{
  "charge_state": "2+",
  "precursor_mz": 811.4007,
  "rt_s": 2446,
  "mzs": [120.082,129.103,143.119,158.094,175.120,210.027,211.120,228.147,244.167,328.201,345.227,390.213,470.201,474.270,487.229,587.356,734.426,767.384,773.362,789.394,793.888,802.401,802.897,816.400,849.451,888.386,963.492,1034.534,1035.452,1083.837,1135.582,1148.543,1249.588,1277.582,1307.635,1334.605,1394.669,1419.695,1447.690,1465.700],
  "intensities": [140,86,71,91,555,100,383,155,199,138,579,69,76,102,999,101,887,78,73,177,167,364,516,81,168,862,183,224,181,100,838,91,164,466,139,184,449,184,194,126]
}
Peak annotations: 175.120 -> y1, 345.227 -> y3, 474.270 -> y4, 587.356 -> y5, 734.426 -> y6, 849.451 -> y7, 963.492 -> y8, 1034.534 -> y9, 1135.582 -> y10, 1307.635 -> y12, 1394.669 -> y13, 228.147 -> b2, 487.229 -> b5, 773.362 -> b8, 888.386 -> b9, 1035.452 -> b10, 1148.543 -> b11, 1277.582 -> b12, 1334.605 -> b13, 1447.690 -> b14, 158.094 -> y1-NH3, 328.201 -> y3-NH3, 211.120 -> b2-NH3, 470.201 -> b5-NH3, 1249.588 -> a12, 1419.695 -> a14, 802.401 -> precursor-H2O++, 802.897 -> precursor-NH3++, 120.082 -> imm. F
Assignment: ARSGDTANDFIEGLR, 0.99
Modifications: none
Elemental formula: C67H108N22O25
Monoisotopic mass: 1620.7856 Da
Mass error: +0.8 ppm
Matched intensity: 88%
Bonds covered: 12 of 14
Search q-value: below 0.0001
Precursor neutral mass: 1620.787 Da

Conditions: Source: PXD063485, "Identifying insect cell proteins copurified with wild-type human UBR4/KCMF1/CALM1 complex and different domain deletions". Origin (species): Trichoplusia ni. Sample details: strain: High Five cells; material: purified recombinant human UBR4/KCMF1/CALM1 complex with copurified insect proteins; extract: HisTrap affinity and size-exclusion purification. Proteins were digested with trypsin. Setup: Orbitrap Exploris 480, HCD.